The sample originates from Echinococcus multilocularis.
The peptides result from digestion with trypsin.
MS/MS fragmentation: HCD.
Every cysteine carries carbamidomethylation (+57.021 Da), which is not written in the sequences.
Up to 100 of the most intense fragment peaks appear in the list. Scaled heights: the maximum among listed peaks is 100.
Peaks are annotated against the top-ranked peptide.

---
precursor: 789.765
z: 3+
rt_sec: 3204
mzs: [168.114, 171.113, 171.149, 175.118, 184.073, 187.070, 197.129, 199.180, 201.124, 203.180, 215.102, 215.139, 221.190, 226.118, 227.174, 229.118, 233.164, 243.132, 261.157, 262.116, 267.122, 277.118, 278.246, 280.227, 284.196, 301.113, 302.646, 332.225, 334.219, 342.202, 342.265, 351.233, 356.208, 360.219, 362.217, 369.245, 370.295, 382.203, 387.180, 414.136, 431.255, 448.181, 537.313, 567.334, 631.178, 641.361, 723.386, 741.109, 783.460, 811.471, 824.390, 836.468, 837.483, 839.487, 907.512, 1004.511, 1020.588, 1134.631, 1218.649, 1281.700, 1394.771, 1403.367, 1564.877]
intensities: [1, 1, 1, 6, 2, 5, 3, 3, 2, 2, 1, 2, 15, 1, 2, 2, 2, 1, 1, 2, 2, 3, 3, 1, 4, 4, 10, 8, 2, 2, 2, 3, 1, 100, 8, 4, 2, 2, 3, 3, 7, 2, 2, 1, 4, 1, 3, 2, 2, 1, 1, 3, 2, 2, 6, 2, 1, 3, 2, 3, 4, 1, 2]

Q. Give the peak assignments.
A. 175.12 is y1 +R | 537.31 is y4 +FSK | 723.39 is y5 +W | 836.47 is y6 +L | 907.51 is y7 +A | 1020.59 is y8 +L | 1134.63 is y9 +N | 1281.70 is y10 +F | 641.36 is y10++ | 1394.77 is y11 +L | 1564.88 is y13 +GI | 839.49 is y14++ +I | 187.07 is b2 +DA | 301.11 is b3 +N | 448.18 is b4 +F

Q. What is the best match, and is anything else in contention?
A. DANFELIGILFNLALWFSKR, probability 99%